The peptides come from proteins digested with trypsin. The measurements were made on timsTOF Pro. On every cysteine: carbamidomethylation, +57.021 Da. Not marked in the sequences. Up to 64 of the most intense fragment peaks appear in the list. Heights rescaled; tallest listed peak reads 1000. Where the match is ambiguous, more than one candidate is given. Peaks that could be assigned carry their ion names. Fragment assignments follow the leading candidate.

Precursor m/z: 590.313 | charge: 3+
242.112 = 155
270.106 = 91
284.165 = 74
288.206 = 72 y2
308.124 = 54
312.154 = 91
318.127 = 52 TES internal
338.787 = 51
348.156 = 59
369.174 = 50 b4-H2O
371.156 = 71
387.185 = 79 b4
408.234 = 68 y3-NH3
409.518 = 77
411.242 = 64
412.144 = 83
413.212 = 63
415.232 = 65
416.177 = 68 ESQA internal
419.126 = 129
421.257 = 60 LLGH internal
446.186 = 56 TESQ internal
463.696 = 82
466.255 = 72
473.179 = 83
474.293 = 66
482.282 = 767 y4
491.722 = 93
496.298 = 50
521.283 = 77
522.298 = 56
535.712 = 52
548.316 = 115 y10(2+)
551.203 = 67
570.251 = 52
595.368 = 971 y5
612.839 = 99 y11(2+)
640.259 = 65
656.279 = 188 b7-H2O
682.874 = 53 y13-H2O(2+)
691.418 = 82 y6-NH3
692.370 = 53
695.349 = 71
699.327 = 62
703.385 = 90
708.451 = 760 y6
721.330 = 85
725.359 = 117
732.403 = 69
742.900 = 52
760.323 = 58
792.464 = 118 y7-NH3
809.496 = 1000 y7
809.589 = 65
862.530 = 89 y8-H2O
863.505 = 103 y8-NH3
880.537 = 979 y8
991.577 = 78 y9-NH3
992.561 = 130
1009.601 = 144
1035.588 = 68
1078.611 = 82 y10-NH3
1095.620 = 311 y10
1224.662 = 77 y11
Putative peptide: GDLTGTESQATLLGHIR
Confidence: 99%
PTMs: none
Calculated mass: 1767.9115 Da
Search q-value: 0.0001
Order taken from the database: G1-T4, G5-T6, S8-Q9, G14-H15, I16-R17